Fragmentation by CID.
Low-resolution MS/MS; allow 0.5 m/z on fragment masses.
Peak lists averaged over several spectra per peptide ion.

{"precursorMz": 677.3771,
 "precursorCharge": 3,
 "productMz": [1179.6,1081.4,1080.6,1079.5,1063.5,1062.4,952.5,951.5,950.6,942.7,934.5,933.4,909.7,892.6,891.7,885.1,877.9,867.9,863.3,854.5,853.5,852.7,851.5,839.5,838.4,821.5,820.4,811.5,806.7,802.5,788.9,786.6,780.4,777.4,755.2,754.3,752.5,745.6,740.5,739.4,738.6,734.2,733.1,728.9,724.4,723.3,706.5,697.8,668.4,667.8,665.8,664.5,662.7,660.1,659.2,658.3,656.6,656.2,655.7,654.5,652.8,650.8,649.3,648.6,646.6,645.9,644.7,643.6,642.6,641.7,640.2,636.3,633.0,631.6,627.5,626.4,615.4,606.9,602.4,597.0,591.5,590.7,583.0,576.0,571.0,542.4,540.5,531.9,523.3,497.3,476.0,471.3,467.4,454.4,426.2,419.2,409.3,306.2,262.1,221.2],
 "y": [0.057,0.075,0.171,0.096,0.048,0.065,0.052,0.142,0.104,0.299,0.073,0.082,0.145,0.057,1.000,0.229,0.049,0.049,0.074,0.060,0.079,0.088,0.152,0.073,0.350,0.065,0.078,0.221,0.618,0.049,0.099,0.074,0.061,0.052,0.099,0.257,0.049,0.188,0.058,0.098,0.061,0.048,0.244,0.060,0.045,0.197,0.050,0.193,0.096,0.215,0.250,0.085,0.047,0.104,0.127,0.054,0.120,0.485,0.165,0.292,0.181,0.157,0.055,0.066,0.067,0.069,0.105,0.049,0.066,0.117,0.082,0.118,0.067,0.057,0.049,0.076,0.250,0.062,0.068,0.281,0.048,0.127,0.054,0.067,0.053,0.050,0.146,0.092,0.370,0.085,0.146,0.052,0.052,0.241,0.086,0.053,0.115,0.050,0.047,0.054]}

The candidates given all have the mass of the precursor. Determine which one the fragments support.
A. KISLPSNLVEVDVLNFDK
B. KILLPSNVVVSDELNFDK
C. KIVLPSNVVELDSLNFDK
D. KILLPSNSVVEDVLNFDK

The answer is C, KIVLPSNVVELDSLNFDK. Matching the b and y ions to the spectrum gives 21 for A, 18 for B, 28 for C and 19 for D.

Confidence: 99%
Fragment matches: 409.3 [y3] | 523.3 [y4] | 636.3 [y5] | 723.3 [y6] | 838.4 [y7] | 951.5 [y8] | 1080.6 [y9] | 1179.6 [y10] | 640.2 [y11²⁺] | 788.9 [y14²⁺] | 454.4 [b4] | 752.5 [b7] | 851.5 [b8] | 426.2 [b8²⁺] | 950.6 [b9] | 476.0 [b9²⁺] | 540.5 [b10²⁺] | 597.0 [b11²⁺] | 654.5 [b12²⁺] | 697.8 [b13²⁺] | 811.5 [b15²⁺] | 885.1 [b16²⁺] | 820.4 [y7-H2O] | 745.6 [b14-H2O²⁺] | 942.7 [b17²⁺ or y17-H2O²⁺] | 724.4 [y6 iso1] | 839.5 [y7 iso1] | 952.5 [y8 iso1] | 1081.4 [y9 iso1]